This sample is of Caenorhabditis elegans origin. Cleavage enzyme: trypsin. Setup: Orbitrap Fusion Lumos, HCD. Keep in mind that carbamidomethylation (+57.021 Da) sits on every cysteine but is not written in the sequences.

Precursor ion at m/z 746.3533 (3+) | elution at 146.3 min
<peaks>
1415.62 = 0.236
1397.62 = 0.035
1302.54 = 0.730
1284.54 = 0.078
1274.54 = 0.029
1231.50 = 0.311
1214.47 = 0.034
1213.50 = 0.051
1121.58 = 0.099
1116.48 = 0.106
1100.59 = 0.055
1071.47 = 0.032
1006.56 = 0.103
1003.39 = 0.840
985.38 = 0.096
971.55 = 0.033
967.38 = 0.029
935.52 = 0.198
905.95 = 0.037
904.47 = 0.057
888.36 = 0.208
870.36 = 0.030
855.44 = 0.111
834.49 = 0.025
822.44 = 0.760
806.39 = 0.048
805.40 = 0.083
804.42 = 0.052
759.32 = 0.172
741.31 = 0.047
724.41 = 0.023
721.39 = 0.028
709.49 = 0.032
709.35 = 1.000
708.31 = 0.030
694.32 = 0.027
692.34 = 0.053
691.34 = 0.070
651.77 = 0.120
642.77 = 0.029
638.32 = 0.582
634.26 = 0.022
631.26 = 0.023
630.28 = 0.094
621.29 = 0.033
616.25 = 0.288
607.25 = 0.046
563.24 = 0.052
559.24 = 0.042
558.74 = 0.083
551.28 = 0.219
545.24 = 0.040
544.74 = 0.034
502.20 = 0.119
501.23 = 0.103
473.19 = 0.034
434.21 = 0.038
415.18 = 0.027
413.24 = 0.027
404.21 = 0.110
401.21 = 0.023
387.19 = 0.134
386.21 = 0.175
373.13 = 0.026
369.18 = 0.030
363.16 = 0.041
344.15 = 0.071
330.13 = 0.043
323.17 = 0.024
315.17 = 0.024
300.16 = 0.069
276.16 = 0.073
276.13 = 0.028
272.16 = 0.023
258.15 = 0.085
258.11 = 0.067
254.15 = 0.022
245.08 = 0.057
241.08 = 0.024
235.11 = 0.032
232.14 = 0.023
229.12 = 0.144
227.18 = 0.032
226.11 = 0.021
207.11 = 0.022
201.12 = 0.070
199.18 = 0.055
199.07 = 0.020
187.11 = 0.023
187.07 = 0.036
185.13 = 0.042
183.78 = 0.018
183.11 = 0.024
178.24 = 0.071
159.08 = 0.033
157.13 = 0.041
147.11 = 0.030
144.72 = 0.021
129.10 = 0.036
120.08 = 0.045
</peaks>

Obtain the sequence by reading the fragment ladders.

Neutral mass 2236.038 Da (precursor m/z 746.3533, 3+).

y ions, from the C-terminus, starting at water plus a proton (19.018):
y1 147.11: +128.09 = K
y2 276.16: +129.05 = E
y3 404.21: +128.05 = Q
y4 551.28: +147.07 = F
y5 638.32: +87.04 = S
y6 709.35: +71.03 = A
y7 822.44: +113.09 = L/I
y8 935.52: +113.08 = L/I
y9 1006.56: +71.04 = A
y10 1121.58: +115.02 = D
What is left from the last y ion to MH+: 1115.47 = an unread stretch

Starting from a proton (1.007), the b series reads from the N-terminus:
b? 315.17: +314.16 = a gap that may be K + W (this step gives no order)
b? 386.21: +71.04 = A
b? 501.23: +115.02 = D
b? 630.28: +129.05 = E
b? 759.32: +129.04 = E
b? 888.36: +129.04 = E
b? 1003.39: +115.03 = D
b? 1116.48: +113.09 = L/I
b? 1231.50: +115.02 = D
b? 1302.54: +71.04 = A
b? 1415.62: +113.08 = L/I

Reading, N- to C-terminus: [gap 314.16]ADEEEDLDALLASFQEK (unresolved stretches are given as masses). Each L may be isoleucine.

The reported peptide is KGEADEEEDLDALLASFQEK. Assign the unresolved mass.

- KGE: calculated 314.159, observed 314.16
Calculated mass 2236.038 Da; observed 2236.038 Da.

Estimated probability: 0.99
Interpreted peaks: 120.08 is immonium F | 129.10 is y1-18 | 147.11 is y1 | 157.13 is int AL-28 | 159.08 is int AS | 185.13 is int AL | 187.07 is int GE | 199.18 is int LL-28 | 201.12 is int DL-28 | 207.11 is int SF-28 | 227.18 is int LL | 229.12 is int DL | 235.11 is int SF | 245.08 is int DE | 254.15 is int LAS-18 | 258.11 is int QE | 258.15 is y2-18 | 272.16 is int LAS | 276.16 is y2 | 300.16 is int LDA | 315.17 is b3 | 344.15 is int DLD | 369.18 is b4-17 | 386.21 is b4 | 387.19 is y3-17 | 404.21 is y3 | 413.24 is int LDAL | 415.18 is int DLDA | 434.21 is int ASFQ | 501.23 is b5 | 502.20 is b9(2+) | 551.28 is y4 | 558.74 is b10(2+) | 607.25 is b11-18(2+) | 616.25 is b11(2+) | 621.29 is y5-17 | 630.28 is b6 | 638.32 is y5 | 642.77 is b12-18(2+) | 651.77 is b12(2+) | 691.34 is y6-18 | 708.31 is b13(2+) | 709.35 is y6 | 741.31 is b7-18 | 759.32 is b7 | 822.44 is y7 | 888.36 is b8 | 935.52 is y8 | 985.38 is b9-18 | 1003.39 is b9 | 1006.56 is y9 | 1116.48 is b10 | 1121.58 is y10 | 1213.50 is b11-18 | 1214.47 is b11-17 | 1231.50 is b11 | 1274.54 is a12 | 1302.54 is b12 | 1397.62 is b13-18 | 1415.62 is b13